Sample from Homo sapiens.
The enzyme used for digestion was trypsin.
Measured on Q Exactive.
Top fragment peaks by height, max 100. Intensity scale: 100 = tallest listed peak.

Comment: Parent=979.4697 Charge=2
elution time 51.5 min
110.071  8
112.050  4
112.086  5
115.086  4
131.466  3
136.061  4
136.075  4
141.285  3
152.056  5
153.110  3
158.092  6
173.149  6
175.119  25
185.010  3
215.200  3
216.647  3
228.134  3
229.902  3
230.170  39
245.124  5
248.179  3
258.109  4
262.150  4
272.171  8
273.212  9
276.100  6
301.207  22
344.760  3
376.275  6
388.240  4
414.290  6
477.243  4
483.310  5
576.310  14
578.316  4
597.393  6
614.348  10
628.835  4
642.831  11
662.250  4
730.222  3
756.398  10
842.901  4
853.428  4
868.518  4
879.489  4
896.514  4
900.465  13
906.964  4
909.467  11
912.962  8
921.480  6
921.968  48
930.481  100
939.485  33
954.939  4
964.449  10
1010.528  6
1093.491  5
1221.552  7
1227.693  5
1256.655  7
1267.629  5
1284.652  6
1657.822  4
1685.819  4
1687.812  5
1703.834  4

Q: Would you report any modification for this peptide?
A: Yes, this peptide has a TMT 6/10/11-plex tag on the N-terminus and phosphorylation on S3.

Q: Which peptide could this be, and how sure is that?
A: {"[TMT6plex]-ALS[Phospho]RQEMQEVQSSR": "secure, 99%"}

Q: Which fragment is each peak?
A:
112.09  Imm-R-NH3
158.09  y_1-NH3
175.12  y_1
228.13  int VQ
230.17  cleaved tag
245.12  y_2-NH3
258.11  int QE
262.15  y_2
273.21  a_1
301.21  b_1
414.29  b_2
477.24  y_4
483.31  b_3-H3PO4
576.31  y_5
642.83  b_9-H3PO4²⁺
756.40  b_11-H3PO4²⁺
896.51  b_6-H3PO4
930.48  precursor-H3PO4²⁺
964.45  y_8
1093.49  y_9
1221.55  y_10
1284.65  b_9-H3PO4

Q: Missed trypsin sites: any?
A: The enzyme failed to cut after R4, giving a count of 1.